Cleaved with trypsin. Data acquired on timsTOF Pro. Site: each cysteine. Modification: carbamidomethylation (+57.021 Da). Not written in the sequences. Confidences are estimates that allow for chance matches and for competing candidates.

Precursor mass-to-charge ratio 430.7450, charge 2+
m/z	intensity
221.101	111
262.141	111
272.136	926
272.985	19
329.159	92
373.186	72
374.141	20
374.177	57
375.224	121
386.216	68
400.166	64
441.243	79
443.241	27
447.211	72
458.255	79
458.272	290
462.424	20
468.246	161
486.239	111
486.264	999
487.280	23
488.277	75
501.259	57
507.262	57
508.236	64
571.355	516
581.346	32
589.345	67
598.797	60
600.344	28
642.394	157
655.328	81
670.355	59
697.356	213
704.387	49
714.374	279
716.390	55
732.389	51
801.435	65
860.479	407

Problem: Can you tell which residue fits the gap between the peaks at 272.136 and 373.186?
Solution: The residue matching the gap of 101.050 is threonine (T), residue mass 101.048.

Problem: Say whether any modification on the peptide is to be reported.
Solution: Nope.

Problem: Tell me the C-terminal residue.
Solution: K, that is, lysine.

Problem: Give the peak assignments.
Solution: 262.14 y2, 272.14 b2, 373.19 b3, 375.22 y3, 458.27 a4, 486.26 b4, 571.36 y5-H2O, 581.35 b5-H2O, 589.35 y5, 697.36 b6-NH3, 704.39 y6, 714.37 b6

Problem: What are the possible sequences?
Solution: RDTIIDK
Confidence: almost certain
Could also be: nothing close

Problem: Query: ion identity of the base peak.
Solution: Assignment for m/z 486.264: b4, i.e. the first 4 residues (RDTI), charge 1+.

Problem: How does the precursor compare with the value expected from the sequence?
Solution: With a calculated m/z of 430.7454, the error comes to -1.0 ppm.

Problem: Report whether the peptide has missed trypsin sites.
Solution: The count is 1, after R1.